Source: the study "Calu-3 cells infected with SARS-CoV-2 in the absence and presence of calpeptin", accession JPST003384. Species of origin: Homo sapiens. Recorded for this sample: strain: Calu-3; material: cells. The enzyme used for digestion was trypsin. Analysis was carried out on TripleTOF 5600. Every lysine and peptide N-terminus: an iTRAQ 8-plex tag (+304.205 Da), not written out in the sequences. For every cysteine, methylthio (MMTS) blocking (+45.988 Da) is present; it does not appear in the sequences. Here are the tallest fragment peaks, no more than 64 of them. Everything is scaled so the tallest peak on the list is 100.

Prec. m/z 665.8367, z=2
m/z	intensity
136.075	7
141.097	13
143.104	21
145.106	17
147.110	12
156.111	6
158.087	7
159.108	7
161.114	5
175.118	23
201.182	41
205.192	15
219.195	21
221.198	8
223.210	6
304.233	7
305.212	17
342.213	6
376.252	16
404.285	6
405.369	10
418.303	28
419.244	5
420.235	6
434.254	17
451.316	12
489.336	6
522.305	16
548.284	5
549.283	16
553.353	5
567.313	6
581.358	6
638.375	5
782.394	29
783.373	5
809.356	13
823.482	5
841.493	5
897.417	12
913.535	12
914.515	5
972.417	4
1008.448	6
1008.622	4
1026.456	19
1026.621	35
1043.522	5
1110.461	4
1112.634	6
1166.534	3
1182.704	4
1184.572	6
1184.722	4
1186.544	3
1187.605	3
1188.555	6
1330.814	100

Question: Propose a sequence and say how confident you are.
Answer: EDMEYALR
Reliability: very strong, 98%

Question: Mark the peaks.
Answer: Y immonium at 136.075 | y1 at 175.118 | tag ion at 305.212 | y3-NH3 at 342.213 | b1 at 434.254 | y4 at 522.305 | b2 at 549.283 | y6 at 782.394 | b4 at 809.356 | y7 at 897.417 | b5 at 972.417